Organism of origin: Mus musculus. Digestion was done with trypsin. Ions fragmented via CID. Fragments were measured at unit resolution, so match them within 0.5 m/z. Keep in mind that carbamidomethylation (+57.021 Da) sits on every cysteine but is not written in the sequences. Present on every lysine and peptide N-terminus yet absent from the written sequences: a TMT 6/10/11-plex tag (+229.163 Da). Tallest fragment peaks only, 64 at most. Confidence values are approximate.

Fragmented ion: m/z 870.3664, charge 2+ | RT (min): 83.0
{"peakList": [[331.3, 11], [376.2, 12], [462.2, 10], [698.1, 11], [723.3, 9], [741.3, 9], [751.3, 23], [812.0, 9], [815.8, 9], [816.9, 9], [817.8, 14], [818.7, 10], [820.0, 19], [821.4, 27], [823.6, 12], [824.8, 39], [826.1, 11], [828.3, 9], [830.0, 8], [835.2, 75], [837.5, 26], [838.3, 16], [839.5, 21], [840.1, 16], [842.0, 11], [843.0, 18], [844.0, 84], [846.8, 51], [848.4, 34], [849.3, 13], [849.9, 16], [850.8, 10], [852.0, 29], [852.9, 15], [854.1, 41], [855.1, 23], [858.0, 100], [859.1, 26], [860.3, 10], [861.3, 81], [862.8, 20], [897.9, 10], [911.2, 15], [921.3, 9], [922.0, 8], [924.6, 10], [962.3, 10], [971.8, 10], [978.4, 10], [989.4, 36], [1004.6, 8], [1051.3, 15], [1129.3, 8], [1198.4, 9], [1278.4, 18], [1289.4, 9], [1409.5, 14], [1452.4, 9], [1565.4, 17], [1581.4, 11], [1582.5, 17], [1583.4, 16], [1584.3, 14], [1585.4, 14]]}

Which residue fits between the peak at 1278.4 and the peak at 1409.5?
The peaks are 131.1 apart, matching methionine (M) with residue mass 131.0.

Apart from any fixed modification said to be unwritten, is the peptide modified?
No reportable modification.

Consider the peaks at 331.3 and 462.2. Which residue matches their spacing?
Gap: 130.9 | Match: methionine (M) | Residue mass: 131.0

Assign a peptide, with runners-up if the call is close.
TMCECMSCYLR [99%]

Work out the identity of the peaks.
b1 331.3 | b2 462.2 | y5 698.1 | a4 723.3 | b4 751.3 | precursor-H2O++ 861.3 | b5 911.2 | y7 989.4 | b7 1129.3 | y9 1278.4 | b8 1289.4 | y10 1409.5 | b9 1452.4 | b10 1565.4

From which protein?
Cullin-3 (Cul3, Q9JLV5), residues 312 to 322 (shared; other genes: 1).